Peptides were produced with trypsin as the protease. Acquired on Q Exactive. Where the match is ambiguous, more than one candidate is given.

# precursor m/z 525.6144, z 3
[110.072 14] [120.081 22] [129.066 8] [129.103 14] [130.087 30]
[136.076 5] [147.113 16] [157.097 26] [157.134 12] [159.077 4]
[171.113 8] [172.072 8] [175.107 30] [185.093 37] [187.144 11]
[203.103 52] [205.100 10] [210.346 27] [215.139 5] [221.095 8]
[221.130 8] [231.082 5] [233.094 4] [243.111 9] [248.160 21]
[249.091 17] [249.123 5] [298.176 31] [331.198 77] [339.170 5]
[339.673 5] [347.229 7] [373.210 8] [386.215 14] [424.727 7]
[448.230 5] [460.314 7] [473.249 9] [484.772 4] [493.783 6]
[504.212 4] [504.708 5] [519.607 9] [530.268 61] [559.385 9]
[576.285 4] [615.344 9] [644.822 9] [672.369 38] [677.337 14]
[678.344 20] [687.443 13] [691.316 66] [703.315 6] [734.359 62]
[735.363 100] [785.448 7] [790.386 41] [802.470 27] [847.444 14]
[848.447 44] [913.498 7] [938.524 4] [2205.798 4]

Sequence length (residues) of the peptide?
Residues: 14.

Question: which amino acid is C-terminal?
K, that is, lysine.

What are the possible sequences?
RQYQDVIGNAVPSK
ID confidence: 99%
Lower-ranked matches: -

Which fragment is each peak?
331.198  y3
691.316  b5
790.386  b6
672.369  y7
130.087  y1-NH3
157.097  y3-H2O(2+)
147.113  y1
129.103  y1-H2O
243.111  int GNA
615.344  y6
519.607  prec-H2O(3+)
785.448  y8
448.230  b3
136.076  Imm-Y
576.285  b4

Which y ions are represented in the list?
y1, y3, y6, y7 and y8.

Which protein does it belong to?
Type II methyltransferase M1.BsuMI (ydiO, O34939), residues 403 to 416.